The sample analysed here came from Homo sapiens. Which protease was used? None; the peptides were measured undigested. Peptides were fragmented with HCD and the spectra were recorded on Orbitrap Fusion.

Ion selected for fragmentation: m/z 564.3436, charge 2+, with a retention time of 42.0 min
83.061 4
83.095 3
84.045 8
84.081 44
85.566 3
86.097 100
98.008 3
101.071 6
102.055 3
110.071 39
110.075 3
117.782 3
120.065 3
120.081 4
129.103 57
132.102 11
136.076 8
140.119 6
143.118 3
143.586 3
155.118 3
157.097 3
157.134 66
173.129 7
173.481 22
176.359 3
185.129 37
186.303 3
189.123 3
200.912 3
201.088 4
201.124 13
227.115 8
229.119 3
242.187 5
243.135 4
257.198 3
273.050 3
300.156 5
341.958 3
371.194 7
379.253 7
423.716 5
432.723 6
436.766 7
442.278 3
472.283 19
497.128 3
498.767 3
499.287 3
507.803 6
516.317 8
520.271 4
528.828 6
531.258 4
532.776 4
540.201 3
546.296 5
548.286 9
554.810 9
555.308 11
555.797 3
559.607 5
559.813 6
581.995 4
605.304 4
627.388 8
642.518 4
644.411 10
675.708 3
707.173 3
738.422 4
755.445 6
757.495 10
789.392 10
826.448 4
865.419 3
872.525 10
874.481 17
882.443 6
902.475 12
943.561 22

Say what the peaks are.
{"y1 +I": 132.102, "y2 +G": 189.123, "y5 +KAQ": 516.317, "y6 +K": 644.411, "y7 +L": 757.495, "y7++": 379.253, "y8 +D": 872.525, "y8++": 436.766, "y9 +A": 943.561, "y9++": 472.283, "y10++ +L": 528.828, "b2 +AL": 185.129, "b4 +AD": 371.194, "y3-NH3": 300.156, "y5-NH3": 499.287, "y6-NH3": 627.388, "a2": 157.134, "internal-DL-CO": 201.124, "internal-DL": 229.119, "internal-LK": 242.187, "internal-KK": 257.198, "imm. Q-NH3": 84.045, "imm. K-NH3": 84.081, "imm. L/I": 86.097, "imm. Q": 101.071}

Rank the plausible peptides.
ALADLKKAQGI, probability 99%

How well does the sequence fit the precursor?
The theoretical value, m/z 564.3428, yields a relative error of +1.5 ppm.

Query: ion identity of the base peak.
Ion imm. L/I is the peak at m/z 86.097: the immonium ion of leucine or isoleucine.

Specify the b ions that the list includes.
b2 and b4.